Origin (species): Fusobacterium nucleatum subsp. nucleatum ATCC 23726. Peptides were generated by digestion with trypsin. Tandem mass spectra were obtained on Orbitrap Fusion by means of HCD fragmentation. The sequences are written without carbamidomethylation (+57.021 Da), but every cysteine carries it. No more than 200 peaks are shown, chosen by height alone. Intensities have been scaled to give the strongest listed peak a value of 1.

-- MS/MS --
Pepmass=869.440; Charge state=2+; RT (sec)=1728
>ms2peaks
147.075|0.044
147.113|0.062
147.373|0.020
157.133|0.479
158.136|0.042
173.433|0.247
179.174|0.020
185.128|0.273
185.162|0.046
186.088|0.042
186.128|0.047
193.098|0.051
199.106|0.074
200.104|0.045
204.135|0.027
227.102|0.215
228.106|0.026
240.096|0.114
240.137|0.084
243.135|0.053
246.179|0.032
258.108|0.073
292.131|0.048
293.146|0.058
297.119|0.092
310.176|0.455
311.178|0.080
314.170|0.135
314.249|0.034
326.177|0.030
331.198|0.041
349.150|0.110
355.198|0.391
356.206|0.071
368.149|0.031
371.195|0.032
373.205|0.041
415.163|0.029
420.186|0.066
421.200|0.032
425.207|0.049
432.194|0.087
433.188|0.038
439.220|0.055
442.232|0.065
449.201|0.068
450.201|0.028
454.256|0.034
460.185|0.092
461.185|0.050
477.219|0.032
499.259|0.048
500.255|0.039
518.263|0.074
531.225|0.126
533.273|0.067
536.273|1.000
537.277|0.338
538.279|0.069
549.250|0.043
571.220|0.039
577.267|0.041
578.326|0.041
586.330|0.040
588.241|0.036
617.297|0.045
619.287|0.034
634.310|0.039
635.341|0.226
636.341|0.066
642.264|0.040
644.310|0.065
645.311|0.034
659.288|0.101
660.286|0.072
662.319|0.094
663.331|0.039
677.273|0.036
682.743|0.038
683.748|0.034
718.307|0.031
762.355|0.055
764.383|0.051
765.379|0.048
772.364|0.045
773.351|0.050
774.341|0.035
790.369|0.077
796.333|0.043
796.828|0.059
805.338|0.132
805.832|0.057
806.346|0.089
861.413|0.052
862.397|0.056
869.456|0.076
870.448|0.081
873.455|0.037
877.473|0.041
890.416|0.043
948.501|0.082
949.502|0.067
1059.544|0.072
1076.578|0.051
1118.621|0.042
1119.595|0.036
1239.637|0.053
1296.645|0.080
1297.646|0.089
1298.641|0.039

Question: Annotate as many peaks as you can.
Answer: 310.176 -> y2 +KY; 439.220 -> y3 +E; 536.273 -> y4 +P; 635.341 -> y5 +V; 764.383 -> y6 +E; 877.473 -> y7 +L; 948.501 -> y8 +A; 1076.578 -> y9 +Q; 1239.637 -> y10 +Y; 1296.645 -> y11 +G; 185.128 -> b2 +AI; 314.170 -> b3 +E; 442.232 -> b4 +Q; 499.259 -> b5 +G; 662.319 -> b6 +Y; 790.369 -> b7 +Q; 861.413 -> b8 +A; 293.146 -> y2-NH3; 421.200 -> y3-H2O; 518.263 -> y4-H2O; 1059.544 -> y9-NH3; 425.207 -> b4-NH3; 644.310 -> b6-H2O; 772.364 -> b7-H2O; 773.351 -> b7-NH3; 157.133 -> a2; 186.088 -> int. QG; 199.106 -> int. PE-CO; 200.104 -> int. QA; 227.102 -> int. PE; 243.135 -> int. IE; 258.108 -> int. EQ; 292.131 -> int. YQ; 349.150 -> int. QGY; 355.198 -> int. PEK; 371.195 -> int. IEQ; 420.186 -> int. GYQA; 158.136 -> a2 iso1; 228.106 -> int. PE iso1; 311.178 -> y2 iso1; 537.277 -> y4 iso1; 538.279 -> y4 iso2; 636.341 -> y5 iso1; 645.311 -> b6-H2O iso1; 949.502 -> y8 iso1; 1297.646 -> y11 iso1; 1298.641 -> y11 iso2

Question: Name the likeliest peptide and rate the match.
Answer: AIEQGYQALEVPEKY
Estimated probability: 99%